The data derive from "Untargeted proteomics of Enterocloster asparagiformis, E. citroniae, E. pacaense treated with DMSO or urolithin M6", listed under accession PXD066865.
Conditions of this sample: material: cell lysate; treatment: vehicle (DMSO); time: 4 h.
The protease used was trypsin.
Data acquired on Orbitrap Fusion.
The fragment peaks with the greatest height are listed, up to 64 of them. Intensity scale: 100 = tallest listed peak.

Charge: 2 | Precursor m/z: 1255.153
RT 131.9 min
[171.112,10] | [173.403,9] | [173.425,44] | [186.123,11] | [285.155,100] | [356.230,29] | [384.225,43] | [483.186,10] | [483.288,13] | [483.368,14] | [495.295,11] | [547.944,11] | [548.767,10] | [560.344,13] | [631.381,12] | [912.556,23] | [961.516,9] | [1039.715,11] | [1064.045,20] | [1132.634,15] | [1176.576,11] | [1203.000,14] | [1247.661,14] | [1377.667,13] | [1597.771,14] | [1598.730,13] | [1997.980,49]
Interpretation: GINVKPTFEEFDGYPALAAALSAK
Match confidence: 90%
Modifications: none; Monoisotopic mass: 2508.2900 Da; Share of listed intensity explained: 65%; Bonds covered: 9 of 23; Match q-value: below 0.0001; Taxon: [Clostridium] asparagiforme; Observed mass: 2508.291 Da
Fragment annotation: 560.344 y6+, 631.381 y7+, 912.556 y10+, 1132.634 y12+, 1247.661 y13+, 1997.980 y19+, 171.112 b2+, 285.155 b3+, 384.225 b4+, 1377.667 b12+, 1597.771 b14+, 495.295 b5-NH3+, 356.230 a4+, 483.186 FDGY internal